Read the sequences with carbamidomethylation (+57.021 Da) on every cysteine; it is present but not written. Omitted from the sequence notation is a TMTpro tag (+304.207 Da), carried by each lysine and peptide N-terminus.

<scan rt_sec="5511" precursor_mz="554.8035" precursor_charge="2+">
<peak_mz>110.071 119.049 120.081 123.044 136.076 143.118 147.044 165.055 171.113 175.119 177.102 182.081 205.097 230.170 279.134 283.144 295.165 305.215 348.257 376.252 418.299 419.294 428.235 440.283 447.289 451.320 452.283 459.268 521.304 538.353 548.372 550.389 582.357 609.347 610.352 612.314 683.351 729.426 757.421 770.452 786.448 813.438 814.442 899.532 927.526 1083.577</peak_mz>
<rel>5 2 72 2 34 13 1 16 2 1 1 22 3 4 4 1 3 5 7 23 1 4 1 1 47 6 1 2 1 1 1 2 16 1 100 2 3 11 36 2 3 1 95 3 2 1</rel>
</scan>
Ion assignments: b(3) 610.352; b(5) 814.442; imm F 120.081; b(2) 447.289; b(4) 757.421; imm Y 136.076; b(1) 376.252; y(1) 182.081; a(3) 582.357; int. GI-CO 143.118; a(4) 729.426; a(1) 348.257; whole tag 305.215; a(2) 419.294; a(5) 786.448; a(6) 899.532; y(2) 295.165; int. FG 205.097; int. GI 171.113; b(6) 927.526; int. FG-CO 177.102
Top candidate: AAYFGIY (almost certain)
Theoretical neutral mass: 1107.5925 Da | Error: -0.1 ppm | Matched intensity: 88% | Bond coverage: 6 of 6 | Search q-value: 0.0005 | Taxon: Rattus norvegicus | Observed mass: 1107.592 Da | Specificity: one end was not made by the enzyme

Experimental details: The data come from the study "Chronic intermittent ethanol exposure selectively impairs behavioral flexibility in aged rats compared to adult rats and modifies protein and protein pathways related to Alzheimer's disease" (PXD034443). Material from Rattus norvegicus was analysed. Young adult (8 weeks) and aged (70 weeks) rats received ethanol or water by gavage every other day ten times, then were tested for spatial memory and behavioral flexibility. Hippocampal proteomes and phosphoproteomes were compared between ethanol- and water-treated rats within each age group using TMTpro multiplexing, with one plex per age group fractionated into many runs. Peptides were generated by digestion with trypsin. Data were collected on Q Exactive HF.